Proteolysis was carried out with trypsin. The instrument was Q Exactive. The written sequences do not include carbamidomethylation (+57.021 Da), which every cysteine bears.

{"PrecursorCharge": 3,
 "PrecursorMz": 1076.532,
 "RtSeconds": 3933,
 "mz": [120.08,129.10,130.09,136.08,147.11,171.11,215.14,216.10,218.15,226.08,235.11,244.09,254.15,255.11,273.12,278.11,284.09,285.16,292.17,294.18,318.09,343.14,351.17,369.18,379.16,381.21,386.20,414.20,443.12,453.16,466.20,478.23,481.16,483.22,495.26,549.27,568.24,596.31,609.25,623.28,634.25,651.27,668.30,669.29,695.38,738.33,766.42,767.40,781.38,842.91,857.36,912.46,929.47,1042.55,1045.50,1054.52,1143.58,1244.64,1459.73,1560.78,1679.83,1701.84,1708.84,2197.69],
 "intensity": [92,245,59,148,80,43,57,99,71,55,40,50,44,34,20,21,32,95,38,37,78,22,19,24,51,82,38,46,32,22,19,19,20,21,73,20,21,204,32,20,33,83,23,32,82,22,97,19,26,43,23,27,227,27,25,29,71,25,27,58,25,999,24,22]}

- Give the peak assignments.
  147.11 [y_1 +K]; 218.15 [y_2 +A]; 381.21 [y_3 +Y]; 495.26 [y_4 +N]; 596.31 [y_5 +T]; 695.38 [y_6 +V]; 766.42 [y_7 +A]; 929.47 [y_8 +Y]; 1042.55 [y_9 +I]; 1143.58 [y_10 +T]; 1244.64 [y_11 +T]; 1459.73 [y_13 +TN]; 1560.78 [y_14 +T]; 171.11 [b_2 +LG]; 285.16 [b_3 +N]; 414.20 [b_4 +E]; 129.10 [y_1-H2O]; 130.09 [y_1-NH3]; 478.23 [y_4-NH3]; 912.46 [y_8-NH3]; 568.24 [b_6-NH3]; 668.30 [b_7-H2O]; 669.29 [b_7-NH3]; 781.38 [b_8-H2O]; 386.20 [a_4]; 215.14 [int. TL]; 216.10 [int. TN]; 226.08 [int. NE-H2O]; 235.11 [int. YA]; 244.09 [int. NE]; 255.11 [int. NGT-H2O]; 273.12 [int. NGT]; 278.11 [int. NY]; 292.17 [int. YK]; 318.09 [int. SDD]; 379.16 [int. TNY]; 481.16 [int. SDDY]; 120.08 [immonium F]; 136.08 [immonium Y]

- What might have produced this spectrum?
  LGNENGTLLSDDYKFTTNTTIYAVTNYAK
Reliability: 99%